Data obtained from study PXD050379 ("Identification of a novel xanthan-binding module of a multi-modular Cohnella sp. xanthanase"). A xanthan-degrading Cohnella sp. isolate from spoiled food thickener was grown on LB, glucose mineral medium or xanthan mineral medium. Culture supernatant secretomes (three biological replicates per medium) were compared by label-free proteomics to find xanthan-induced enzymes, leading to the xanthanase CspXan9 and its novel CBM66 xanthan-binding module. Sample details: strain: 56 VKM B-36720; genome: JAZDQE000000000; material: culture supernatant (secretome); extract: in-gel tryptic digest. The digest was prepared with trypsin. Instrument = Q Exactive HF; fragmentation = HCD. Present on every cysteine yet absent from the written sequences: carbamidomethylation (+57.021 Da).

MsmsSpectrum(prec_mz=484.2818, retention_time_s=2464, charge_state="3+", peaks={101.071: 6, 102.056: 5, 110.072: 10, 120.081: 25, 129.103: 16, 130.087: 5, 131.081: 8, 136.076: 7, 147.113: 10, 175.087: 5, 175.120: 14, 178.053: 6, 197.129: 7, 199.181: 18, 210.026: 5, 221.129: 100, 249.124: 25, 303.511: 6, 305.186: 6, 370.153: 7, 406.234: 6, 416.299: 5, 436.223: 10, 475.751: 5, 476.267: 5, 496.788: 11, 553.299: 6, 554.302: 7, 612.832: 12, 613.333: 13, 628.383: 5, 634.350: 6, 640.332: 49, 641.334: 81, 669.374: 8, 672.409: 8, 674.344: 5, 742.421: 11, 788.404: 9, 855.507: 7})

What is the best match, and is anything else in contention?
IITMHINPDKIR - 99%

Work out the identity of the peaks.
{"110.07": "H immonium", "175.12": "y_1+", "199.18": "a_2+", "416.30": "y_3+", "496.79": "y_8++", "553.30": "y_9-H2O++", "612.83": "y_10++", "613.33": "y_10++ iso1", "628.38": "y_5+", "669.37": "y_11++", "742.42": "y_6+", "855.51": "y_7+"}